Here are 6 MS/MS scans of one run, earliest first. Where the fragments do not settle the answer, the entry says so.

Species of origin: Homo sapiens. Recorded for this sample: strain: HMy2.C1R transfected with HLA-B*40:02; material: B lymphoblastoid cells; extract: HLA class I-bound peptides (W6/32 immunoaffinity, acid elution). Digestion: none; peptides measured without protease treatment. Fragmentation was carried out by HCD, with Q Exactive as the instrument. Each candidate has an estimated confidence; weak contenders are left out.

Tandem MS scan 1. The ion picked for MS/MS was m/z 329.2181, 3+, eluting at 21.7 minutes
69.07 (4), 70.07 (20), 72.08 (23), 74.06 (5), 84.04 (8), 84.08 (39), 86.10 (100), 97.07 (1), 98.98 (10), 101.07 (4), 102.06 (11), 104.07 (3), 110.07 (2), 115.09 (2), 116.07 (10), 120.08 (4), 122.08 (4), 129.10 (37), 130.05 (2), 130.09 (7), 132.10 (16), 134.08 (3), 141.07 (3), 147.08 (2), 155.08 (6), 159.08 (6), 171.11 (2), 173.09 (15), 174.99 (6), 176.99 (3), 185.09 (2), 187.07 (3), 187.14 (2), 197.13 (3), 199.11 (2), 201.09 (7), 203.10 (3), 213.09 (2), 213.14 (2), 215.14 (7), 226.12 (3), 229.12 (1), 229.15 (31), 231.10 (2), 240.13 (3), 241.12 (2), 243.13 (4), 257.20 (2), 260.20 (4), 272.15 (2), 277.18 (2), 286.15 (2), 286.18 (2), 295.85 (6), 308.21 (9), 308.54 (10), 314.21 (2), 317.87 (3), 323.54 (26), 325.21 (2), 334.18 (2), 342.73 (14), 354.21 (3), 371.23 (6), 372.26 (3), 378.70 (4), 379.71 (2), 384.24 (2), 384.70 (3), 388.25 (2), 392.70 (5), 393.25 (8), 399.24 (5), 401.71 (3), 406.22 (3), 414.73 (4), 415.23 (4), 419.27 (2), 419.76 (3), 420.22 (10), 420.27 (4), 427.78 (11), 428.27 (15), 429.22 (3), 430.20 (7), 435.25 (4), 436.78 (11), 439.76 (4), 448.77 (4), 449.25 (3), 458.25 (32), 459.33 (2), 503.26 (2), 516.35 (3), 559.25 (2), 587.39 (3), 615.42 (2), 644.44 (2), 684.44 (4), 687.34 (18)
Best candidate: LEKVKKQL (confident)
Calculated mass: 984.6332 Da
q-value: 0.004
Protein match: Myosin-4 (MYH4, Q9Y623)
Precursor neutral mass: 984.632 Da
What each peak is:
Imm-L/I	86.10
Imm-K-NH3	84.08
precursor-NH3^3	323.54
Imm-V	72.08
y(1)	132.10
y(7)-NH3^2	428.27
b(7)^2	427.78
y(7)^2	436.78
Imm-E	102.06
y(5)^2	308.21
Imm-E-H2O	84.04
a(2)	215.14
b(3)	371.23
b(2)	243.13
Imm-Q	101.07
y(4)	516.35
b(3)-NH3	354.21
y(6)^2	372.26
b(7)-NH3^2	419.27
y(5)	615.42
y(3)	388.25

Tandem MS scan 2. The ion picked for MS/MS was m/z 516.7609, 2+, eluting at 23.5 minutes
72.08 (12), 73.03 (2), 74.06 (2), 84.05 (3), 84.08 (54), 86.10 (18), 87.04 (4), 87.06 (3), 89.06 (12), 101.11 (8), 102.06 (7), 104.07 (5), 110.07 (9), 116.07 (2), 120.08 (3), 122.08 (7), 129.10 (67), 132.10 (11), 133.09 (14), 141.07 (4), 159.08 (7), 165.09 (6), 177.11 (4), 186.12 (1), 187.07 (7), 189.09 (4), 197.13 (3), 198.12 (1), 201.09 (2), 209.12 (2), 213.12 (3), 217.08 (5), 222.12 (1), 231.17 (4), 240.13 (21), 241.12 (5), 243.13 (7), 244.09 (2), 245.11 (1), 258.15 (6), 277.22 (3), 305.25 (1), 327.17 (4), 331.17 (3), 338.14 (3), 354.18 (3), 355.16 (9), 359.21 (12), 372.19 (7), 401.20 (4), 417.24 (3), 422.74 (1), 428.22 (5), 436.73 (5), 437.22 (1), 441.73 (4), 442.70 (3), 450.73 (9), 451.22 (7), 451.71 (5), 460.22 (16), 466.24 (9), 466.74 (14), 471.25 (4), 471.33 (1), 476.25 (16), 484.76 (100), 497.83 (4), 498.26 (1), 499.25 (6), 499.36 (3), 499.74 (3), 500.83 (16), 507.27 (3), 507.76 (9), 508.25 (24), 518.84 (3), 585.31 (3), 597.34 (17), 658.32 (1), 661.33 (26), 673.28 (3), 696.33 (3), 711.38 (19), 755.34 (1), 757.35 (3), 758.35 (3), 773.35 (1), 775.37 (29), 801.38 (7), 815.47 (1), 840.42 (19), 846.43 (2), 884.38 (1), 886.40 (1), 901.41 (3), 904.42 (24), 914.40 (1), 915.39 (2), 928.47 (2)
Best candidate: KENPM[+15.9949]REL (confident)
Calculated mass: 1031.5070 Da
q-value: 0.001
Protein match: Large ribosomal subunit protein uL5 (RPL11, P62913)
Precursor neutral mass: 1031.507 Da
What each peak is:
precursor-CH4SO^2	484.76
Imm-K-NH3	84.08
y(6)	775.37
y(5)	661.33
y(7)	904.42
precursor-NH3^2	508.25
b(2)-H2O	240.13
y(7)-CH4SO	840.42
y(6)-CH4SO	711.38
Imm-L/I	86.10
y(5)-CH4SO	597.34
y(1)	132.10
precursor-H2O^2	507.76
b(3)-NH3	355.16
a(1)	101.11
Imm-E	102.06
y(2)-H2O	243.13
b(3)	372.19
b(2)	258.15
b(2)-NH3	241.12
internal-PM[+15.9949]R	401.20
Imm-E-H2O	84.05
y(6)-H2O	757.35
b(3)-H2O	354.18
y(5)^2	331.17
Imm-N	87.06
y(3)	417.24
b(7)	901.41
y(6)-NH3	758.35
b(7)-NH3^2	442.70
b(6)-NH3	755.34
b(7)-NH3	884.38
y(7)-H2O	886.40

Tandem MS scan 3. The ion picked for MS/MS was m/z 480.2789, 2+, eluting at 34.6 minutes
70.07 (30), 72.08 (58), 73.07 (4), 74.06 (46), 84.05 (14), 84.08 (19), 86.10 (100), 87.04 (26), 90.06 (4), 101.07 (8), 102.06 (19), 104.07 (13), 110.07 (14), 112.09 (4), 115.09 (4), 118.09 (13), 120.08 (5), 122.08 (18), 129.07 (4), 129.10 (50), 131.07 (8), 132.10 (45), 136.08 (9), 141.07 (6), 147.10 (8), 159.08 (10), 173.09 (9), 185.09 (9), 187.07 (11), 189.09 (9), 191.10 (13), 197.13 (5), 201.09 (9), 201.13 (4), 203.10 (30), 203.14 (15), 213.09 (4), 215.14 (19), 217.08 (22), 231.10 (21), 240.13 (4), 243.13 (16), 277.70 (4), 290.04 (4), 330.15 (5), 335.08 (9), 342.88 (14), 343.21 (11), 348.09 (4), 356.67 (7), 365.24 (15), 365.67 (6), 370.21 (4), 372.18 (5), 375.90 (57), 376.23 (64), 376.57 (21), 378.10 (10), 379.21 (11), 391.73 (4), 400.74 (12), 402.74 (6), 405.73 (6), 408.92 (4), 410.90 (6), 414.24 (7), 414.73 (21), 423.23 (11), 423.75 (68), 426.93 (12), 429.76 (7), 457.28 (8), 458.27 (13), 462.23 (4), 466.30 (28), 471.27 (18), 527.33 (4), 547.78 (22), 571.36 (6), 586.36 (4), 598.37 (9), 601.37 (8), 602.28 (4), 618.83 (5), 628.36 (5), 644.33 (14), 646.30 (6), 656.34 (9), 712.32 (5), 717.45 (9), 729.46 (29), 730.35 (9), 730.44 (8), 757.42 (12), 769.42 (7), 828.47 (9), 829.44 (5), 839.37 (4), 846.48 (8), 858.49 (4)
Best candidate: TEKRIEAL (fairly confident)
Calculated mass: 958.5447 Da
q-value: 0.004
Protein match: Charged multivesicular body protein 7 (CHMP7, Q8WUX9)
Precursor neutral mass: 958.543 Da
What each peak is:
Imm-L/I	86.10
a(1)	74.06
y(1)	132.10
a(2)	203.10
y(6)	729.46
b(2)	231.10
b(7)^2	414.73
Imm-K-NH3	84.08
Imm-E	102.06
precursor-H2O^2	471.27
y(6)^2	365.24
y(2)	203.14
Imm-E-H2O	84.05
b(6)	757.42
b(6)^2	379.21
b(7)	828.47
y(5)	601.37
y(7)^2	429.76
b(7)-H2O^2	405.73
Imm-R-NH3	112.09
b(6)-H2O^2	370.21
internal-EKRI	527.33
y(7)	858.49
b(2)-H2O	213.09

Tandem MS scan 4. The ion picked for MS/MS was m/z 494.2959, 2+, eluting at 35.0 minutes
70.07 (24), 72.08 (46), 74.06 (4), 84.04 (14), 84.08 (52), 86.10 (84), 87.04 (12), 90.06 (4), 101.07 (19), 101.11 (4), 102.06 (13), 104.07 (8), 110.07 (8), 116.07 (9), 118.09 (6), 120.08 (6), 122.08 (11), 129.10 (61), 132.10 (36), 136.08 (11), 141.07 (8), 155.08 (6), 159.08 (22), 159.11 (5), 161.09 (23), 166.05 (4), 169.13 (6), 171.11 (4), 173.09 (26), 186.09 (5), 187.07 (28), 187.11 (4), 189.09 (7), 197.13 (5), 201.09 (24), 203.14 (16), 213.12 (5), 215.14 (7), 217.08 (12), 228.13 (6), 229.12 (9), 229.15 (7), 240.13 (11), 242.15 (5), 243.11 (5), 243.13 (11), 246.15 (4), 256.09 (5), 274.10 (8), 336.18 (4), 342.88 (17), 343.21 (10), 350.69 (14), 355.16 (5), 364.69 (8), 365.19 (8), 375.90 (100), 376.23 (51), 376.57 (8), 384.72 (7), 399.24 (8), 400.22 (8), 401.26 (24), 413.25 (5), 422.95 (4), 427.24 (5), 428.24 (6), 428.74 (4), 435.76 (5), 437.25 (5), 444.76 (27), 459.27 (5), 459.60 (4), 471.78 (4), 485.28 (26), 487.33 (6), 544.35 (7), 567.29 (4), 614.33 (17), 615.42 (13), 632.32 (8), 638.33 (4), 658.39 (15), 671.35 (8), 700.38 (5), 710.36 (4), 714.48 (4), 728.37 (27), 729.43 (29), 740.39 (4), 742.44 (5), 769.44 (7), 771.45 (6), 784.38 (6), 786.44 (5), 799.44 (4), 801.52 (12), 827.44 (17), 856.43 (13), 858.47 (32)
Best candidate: GESVKKIQV (confident)
Calculated mass: 986.5760 Da
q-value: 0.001
Protein match: Cell growth-regulating nucleolar protein (LYAR, Q9NX58)
Precursor neutral mass: 986.577 Da
What each peak is:
Imm-L/I	86.10
Imm-K-NH3	84.08
Imm-V	72.08
b(2)	187.07
y(7)^2	401.26
a(2)	159.08
Imm-Q	101.07
Imm-E-H2O	84.04
Imm-E	102.06
y(5)	615.42
y(7)	801.52
y(2)-NH3	229.12
b(3)	274.10
y(4)	487.33
y(2)-H2O	228.13
y(1)	118.09
b(7)	742.44
b(8)^2	435.76
b(4)-H2O	355.16
b(8)-NH3^2	427.24
b(3)-H2O	256.09
Imm-K	101.11
y(6)	714.48
y(2)	246.15

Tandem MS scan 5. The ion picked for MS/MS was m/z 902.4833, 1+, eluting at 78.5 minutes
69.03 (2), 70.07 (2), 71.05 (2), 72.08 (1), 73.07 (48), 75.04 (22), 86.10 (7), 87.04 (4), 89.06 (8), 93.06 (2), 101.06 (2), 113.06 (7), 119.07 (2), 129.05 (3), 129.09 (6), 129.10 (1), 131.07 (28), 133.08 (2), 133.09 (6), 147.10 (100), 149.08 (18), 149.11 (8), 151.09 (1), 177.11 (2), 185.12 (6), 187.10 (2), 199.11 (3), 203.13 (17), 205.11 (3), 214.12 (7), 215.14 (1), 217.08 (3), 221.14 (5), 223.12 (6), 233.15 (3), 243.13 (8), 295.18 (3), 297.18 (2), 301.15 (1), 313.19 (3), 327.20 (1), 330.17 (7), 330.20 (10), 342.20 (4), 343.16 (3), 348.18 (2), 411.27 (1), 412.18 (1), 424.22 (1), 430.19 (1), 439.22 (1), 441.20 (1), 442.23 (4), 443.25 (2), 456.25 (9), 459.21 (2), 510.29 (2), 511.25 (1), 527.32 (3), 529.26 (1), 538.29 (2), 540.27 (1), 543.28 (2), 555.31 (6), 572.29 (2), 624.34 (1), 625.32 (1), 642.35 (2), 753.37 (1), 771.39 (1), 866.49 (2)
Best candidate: IEVNVSEL (leaning) or NDLLVSEL (doubtful)
Precursor neutral mass: 901.476 Da
What each peak is for the leading candidate:
b(4)	456.25
b(2)	243.13
y(3)-H2O	330.17
Imm-L/I	86.10
b(5)	555.31
b(3)	342.20
b(5)-NH3	538.29
y(3)	348.18
y(5)-H2O	543.28
b(6)	642.35
Imm-V	72.08
a(2)	215.14
b(7)	771.39
b(6)-NH3	625.32
b(4)-NH3	439.22
b(6)-H2O	624.34
b(7)-H2O	753.37

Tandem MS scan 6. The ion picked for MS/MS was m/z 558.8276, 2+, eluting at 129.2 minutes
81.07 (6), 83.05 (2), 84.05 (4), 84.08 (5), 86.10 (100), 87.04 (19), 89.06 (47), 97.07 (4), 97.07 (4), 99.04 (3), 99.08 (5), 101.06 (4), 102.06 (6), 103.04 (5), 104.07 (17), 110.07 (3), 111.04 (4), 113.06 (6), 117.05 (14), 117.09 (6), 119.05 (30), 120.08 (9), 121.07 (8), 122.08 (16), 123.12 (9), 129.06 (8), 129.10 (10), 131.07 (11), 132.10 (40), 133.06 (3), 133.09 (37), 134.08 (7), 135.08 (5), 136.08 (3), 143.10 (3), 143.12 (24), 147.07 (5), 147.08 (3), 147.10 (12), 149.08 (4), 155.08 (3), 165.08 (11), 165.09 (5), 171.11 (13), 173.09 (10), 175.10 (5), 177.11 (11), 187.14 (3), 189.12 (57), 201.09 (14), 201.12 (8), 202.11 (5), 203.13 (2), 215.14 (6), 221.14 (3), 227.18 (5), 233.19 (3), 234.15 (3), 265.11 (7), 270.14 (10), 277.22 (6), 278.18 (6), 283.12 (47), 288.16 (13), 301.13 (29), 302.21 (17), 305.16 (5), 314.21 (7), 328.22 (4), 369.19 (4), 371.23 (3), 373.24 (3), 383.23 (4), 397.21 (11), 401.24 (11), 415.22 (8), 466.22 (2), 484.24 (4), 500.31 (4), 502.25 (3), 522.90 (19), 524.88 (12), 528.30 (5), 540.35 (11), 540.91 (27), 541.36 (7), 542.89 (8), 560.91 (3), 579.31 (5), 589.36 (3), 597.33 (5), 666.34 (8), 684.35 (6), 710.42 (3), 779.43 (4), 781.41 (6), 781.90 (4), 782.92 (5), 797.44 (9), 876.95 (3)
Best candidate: AETLLSSLLGL (confident)
Calculated mass: 1115.6438 Da
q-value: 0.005
Protein match: Protein OS-9 (OS9, Q13438)
Precursor neutral mass: 1115.641 Da
What each peak is:
Imm-L/I	86.10
y(2)	189.12
y(1)	132.10
y(3)	302.21
b(2)	201.09
internal-LSS	288.16
y(2)-H2O	171.11
b(4)-H2O	397.21
internal-LLSS	401.24
a(2)	173.09
internal-LSS-H2O	270.14
b(8)-H2O	797.44
b(4)	415.22
internal-LLS	314.21
Imm-E	102.06
b(6)-H2O	597.33
b(5)	528.30
internal-TLL	328.22
Imm-E-H2O	84.05
a(5)	500.31
internal-SLLG	371.23
y(6)	589.36